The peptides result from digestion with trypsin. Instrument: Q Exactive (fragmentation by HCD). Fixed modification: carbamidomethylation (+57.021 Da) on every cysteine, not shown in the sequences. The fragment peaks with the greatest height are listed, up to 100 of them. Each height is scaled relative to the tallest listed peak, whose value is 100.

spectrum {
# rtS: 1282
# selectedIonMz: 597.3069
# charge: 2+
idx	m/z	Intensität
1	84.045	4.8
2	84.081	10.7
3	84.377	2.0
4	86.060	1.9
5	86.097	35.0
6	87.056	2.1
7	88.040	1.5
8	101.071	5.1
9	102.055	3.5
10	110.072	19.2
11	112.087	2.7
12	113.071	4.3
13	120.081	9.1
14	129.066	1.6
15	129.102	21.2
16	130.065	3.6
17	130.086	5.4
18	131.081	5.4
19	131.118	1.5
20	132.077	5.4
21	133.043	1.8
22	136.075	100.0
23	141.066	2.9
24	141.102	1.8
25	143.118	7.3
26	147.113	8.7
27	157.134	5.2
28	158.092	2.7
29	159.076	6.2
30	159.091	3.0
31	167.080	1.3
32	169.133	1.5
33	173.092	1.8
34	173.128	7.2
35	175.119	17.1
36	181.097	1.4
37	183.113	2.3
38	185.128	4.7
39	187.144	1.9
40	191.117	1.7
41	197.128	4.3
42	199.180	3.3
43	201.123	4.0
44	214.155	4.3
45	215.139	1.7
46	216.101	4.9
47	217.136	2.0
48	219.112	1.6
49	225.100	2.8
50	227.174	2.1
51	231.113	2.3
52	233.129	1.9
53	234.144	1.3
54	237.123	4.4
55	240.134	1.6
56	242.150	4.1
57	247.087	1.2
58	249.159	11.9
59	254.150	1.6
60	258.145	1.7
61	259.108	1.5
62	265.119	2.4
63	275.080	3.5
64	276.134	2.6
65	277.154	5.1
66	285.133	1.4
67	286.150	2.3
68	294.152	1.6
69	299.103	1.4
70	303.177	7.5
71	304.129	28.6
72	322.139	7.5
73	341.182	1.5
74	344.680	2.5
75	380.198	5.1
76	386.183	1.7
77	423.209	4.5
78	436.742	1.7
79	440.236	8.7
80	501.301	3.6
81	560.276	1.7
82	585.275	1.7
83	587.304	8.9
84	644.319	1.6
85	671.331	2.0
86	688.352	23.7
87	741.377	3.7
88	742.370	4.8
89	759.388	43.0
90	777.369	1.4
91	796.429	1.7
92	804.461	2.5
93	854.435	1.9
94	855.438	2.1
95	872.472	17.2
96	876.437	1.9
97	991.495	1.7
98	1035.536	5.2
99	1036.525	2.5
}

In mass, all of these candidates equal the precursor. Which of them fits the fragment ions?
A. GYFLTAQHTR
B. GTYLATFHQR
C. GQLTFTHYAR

B - GTYLATFHQR. Matched b and y ion counts: 1 for A, 13 for B and 1 for C.

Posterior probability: 99%
Labelled peaks: 136.08 imm. Y, 759.39 y6, 86.10 imm. L/I, 304.13 b3-H2O, 688.35 y5, 110.07 imm. H, 872.47 y7, 175.12 y1, 249.16 int YL-CO, 120.08 imm. F, 587.30 y4, 440.24 y3, 303.18 y2, 322.14 b3, 159.08 b2, 131.08 a2, 157.13 int LA-CO, 1035.54 y8, 380.20 y6 2+, 101.07 imm. Q, 277.15 int YL, 84.05 imm. Q-NH3, 185.13 int LA, 423.21 y3-NH3, 237.12 int TY-CO, 741.38 y6-H2O, 141.07 b2-H2O, 158.09 y1-NH3, 112.09 imm. R-NH3, 344.68 y5 2+, 265.12 int TY, 286.15 y2-NH3, 855.44 y7-NH3, 671.33 y5-NH3, 173.09 int AT, 386.18 int TFH, 560.28 y9-NH3 2+, 436.74 y7 2+, 285.13 int FH